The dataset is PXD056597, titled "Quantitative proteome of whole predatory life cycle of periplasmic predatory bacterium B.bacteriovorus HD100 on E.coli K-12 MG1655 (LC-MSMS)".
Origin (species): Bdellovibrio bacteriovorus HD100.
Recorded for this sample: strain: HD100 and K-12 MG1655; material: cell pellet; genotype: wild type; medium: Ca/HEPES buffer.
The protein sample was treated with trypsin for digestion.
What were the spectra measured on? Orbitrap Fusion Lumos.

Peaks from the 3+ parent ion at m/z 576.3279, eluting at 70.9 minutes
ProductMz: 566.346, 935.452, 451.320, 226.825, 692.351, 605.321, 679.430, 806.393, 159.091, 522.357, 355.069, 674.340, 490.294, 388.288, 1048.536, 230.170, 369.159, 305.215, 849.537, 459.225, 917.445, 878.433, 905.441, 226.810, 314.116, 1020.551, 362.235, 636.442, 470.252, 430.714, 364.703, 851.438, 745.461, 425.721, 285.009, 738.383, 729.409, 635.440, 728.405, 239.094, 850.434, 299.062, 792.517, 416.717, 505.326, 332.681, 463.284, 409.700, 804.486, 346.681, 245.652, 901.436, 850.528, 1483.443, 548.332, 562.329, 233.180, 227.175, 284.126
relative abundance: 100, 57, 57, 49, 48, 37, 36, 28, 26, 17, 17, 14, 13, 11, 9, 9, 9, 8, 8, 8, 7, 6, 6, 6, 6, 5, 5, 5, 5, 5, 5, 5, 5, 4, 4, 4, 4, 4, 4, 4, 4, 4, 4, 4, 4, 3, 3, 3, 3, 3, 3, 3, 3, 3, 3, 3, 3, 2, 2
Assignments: 159.091 (immonium W); 227.175 (LI internal); 305.215 (intact tag); 362.235 (b1); 451.320 (y1); 490.294 (b2); 548.332 (y2-H2O); 566.346 (y2); 605.321 (b3); 674.340 (b4-H2O); 679.430 (y3); 692.351 (b4); 792.517 (y4); 849.537 (y5); 850.434 (a5); 878.433 (b5); 917.445 (b6-H2O); 935.452 (b6); 1048.536 (b7)
Best candidate: (+304.21)-GQDSWGLIDK(+304.21)
ID confidence: confident
Not ruled out: none
Modified residues: a TMTpro tag on the N-terminus and a TMTpro tag on K10 | Theoretical neutral mass: 1725.9547 Da | Error: +4.2 ppm | Bond coverage: 9 of 9 | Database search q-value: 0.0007